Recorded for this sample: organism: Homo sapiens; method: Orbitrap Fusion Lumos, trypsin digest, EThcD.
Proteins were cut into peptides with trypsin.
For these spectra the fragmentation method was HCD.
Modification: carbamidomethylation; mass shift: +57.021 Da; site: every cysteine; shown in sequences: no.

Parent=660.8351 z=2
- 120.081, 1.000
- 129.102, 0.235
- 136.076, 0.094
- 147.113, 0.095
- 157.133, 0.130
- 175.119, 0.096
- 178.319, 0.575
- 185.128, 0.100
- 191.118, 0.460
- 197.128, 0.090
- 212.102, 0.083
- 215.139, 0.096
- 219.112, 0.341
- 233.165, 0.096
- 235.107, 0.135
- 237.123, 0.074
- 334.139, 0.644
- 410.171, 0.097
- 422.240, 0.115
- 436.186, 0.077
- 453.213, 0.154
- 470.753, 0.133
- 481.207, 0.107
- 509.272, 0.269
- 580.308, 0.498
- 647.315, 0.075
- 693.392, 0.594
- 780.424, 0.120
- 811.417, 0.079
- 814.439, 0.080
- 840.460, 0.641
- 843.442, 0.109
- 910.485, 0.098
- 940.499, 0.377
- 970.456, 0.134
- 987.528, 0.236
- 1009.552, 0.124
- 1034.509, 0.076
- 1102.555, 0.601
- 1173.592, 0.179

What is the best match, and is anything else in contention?
* FADFFIASGFAK, 0.99

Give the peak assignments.
mz,ion
120.081,immonium F
334.139,b3
840.460,y8
1102.555,y10
693.392,y7
580.308,y6
191.118,a2
219.112,b2
509.272,y5
987.528,y9
129.102,y1-H2O
1173.592,y11
453.213,a4
157.133,int. IA-CO
422.240,y4
481.207,b4
185.128,int. IA
410.171,int. DFF
147.113,y1

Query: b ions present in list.
b2, b3 and b4.

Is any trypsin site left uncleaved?
Missed cleavages: none.